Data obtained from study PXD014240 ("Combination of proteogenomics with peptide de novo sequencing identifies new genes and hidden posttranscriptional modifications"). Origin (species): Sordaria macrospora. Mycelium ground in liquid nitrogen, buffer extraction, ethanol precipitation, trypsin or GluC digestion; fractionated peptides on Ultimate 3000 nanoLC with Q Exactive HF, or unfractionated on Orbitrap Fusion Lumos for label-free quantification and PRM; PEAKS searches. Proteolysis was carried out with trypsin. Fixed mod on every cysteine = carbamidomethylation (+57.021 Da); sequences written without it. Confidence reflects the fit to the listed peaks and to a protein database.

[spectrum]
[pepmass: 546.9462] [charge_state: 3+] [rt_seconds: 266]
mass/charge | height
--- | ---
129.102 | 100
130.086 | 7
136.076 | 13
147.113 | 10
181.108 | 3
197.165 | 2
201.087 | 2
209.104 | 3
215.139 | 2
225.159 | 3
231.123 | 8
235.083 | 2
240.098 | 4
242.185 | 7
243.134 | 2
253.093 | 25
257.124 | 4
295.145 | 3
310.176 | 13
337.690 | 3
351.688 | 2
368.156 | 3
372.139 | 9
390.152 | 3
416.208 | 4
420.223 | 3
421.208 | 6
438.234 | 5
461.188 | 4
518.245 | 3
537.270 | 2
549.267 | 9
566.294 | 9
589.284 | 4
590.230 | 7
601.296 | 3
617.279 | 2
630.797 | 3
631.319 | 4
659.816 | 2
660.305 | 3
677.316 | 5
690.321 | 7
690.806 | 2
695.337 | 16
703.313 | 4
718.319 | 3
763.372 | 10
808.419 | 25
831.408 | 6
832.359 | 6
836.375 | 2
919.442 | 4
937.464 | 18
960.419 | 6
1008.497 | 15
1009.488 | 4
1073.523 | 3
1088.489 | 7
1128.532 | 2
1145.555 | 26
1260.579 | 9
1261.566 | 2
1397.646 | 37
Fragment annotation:
129.102,y1-H2O
130.086,y1-NH3
136.076,Imm-Y
147.113,y1
181.108,int. HA-CO
201.087,int. AE
209.104,int. HA
215.139,int. EL-CO
225.159,b2-NH3
242.185,b2
243.134,int. EL
253.093,int. HD
257.124,int. QQ
310.176,y2
351.688,b6^2
390.152,int. HDH
416.208,b7^2
420.223,y3-H2O
421.208,y3-NH3
438.234,y3
461.188,int. HDHA
518.245,int. KHDH
537.270,b9^2
549.267,y4-NH3
566.294,y4
601.296,b10^2
630.797,y10^2
677.316,y5-H2O
690.321,y11-H2O^2
690.806,y11-NH3^2
695.337,y5
763.372,y12^2
808.419,y6
831.408,b7
919.442,y7-H2O
937.464,y7
1008.497,y8
1073.523,b9
1128.532,y9-NH3
1145.555,y9
1260.579,y10
1397.646,y11
Sequences that fit:
* IKHDHAELEQQYK (prob. 99%)
Precursor mass error: +0.4 ppm | Bond coverage: 12 of 12 | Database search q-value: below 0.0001 | Taxon: Sordaria macrospora